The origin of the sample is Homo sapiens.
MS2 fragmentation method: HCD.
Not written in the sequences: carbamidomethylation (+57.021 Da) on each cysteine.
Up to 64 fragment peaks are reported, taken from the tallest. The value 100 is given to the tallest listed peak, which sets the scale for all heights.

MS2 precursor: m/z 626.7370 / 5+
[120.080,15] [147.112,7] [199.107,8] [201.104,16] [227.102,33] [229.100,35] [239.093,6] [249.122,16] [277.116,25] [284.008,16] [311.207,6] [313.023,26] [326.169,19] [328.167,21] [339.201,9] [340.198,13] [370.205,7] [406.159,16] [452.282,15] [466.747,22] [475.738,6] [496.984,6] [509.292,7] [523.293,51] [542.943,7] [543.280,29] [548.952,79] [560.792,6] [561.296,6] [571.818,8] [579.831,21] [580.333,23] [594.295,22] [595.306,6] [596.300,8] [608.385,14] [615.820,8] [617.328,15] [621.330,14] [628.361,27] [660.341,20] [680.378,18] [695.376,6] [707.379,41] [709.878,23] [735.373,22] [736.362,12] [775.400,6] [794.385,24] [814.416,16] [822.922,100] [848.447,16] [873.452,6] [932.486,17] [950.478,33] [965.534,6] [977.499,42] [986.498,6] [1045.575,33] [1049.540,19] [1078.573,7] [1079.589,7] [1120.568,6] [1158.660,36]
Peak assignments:
- y1 +K, 147.112
- y7, 794.385
- y9 +GV, 950.478
- y9^2, 475.738
- y10 +V, 1049.540
- y11 +A, 1120.568
- y11^2, 560.792
- y13^2 +AQ, 660.341
- y14^2 +V, 709.878
- y16^2 +PE, 822.922
- y16^3, 548.952
- y19^2 +PMV, 986.498
- b5, 594.295
- b6 +L, 707.379
- b9 +PAG, 932.486
- b9^2, 466.747
- b10 +I, 1045.575
- b10^2, 523.293
- b11 +L, 1158.660
- b11^2, 579.831
- b12^2 +P, 628.361
- y5-18, 561.296
- y12-18^2, 615.820
- y16-17^2, 814.416
- y19-18^2, 977.499
- int PE-28, 199.107
- int PM-28, 201.104
- int PE, 227.102
- int PM, 229.100
- int VPE, 326.169
- int PMV, 328.167
- int QLP, 339.201
- int QQL, 370.205
- int PAGIL, 452.282
- int PEVAQA, 596.300
- b11^2+i, 580.333
Candidate peptides:
* LSHQQLPAGILPMVPEVAQAVGVSQGHHTK, probable
Elemental formula: C138H225N41O40S
Theoretical neutral mass: 3128.6553 Da
Share of listed intensity explained: 71%
Backbone bonds with an ion: 14 of 29
Protein's organism: Homo sapiens